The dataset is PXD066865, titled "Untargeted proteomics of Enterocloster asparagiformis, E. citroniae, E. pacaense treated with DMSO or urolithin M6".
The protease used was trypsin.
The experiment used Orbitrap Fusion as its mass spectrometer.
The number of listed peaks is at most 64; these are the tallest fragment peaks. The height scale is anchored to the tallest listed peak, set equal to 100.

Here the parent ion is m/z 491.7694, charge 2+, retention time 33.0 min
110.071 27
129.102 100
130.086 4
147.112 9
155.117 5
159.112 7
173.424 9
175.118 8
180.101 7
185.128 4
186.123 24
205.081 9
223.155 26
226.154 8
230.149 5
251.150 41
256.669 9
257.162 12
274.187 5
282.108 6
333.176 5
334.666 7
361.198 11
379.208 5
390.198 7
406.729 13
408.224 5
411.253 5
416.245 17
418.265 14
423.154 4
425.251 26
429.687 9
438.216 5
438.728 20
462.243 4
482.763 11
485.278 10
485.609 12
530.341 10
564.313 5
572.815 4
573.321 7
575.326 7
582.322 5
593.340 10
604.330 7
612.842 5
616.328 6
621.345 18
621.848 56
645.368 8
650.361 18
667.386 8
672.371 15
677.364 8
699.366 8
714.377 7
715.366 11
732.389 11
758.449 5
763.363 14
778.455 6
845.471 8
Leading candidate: HLQTLGKAD
Estimated confidence: 0.99
PTMs: none
Theoretical neutral mass: 981.5243 Da
Error: -0.1 ppm
Order taken from the database: T4-L5
Fragment ions: immonium H (110.07), y2 (205.08), a2 (223.16), b2 (251.15), internal GKA (257.16), y3 (333.18), b3-H2O (361.20), b3 (379.21), y4 (390.20), b8-H2O++ (416.25), b8++ (425.25), b4-H2O (462.24), precursor-H2O++ (482.76), b5-H2O (575.33), b5 (593.34), y6 (604.33), b6 (650.36), y7-H2O (714.38), y7-NH3 (715.37), y7 (732.39), b7 (778.46), y8 (845.47)